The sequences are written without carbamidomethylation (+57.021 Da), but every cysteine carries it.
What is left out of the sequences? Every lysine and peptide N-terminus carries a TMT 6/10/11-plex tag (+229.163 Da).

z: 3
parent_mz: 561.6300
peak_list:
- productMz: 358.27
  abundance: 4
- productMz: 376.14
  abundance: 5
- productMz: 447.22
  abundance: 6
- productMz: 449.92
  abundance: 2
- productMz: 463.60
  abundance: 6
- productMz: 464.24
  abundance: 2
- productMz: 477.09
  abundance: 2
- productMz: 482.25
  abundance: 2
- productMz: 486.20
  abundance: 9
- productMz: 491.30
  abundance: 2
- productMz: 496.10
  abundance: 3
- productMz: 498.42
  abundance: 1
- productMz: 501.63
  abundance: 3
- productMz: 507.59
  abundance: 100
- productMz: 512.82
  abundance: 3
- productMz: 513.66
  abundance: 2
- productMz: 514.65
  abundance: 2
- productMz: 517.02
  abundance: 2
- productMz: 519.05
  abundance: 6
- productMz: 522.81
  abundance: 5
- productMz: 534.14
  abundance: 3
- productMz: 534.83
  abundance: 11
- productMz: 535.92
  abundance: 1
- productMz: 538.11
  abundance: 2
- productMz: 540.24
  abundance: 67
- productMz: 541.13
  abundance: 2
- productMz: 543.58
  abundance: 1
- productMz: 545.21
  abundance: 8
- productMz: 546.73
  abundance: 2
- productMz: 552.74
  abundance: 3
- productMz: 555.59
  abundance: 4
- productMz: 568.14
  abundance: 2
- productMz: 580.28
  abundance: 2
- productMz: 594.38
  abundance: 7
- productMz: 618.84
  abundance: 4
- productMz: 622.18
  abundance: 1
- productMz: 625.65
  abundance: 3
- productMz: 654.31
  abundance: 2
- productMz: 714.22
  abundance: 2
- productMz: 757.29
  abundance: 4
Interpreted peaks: none made
Peptide candidates: no reliable match
Precursor neutral mass: 1681.868 Da

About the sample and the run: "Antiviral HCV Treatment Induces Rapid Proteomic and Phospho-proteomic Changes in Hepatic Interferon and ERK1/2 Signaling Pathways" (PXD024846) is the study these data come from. The sample under study is from Homo sapiens. Recorded for this sample: material: liver biopsy; clinical group: chronic hepatitis C virus infection; treatment: before and after direct-acting antiviral therapy mixed in TMT plex. Source instrument: Orbitrap Fusion. Expect fragment mass errors of up to 0.5 m/z.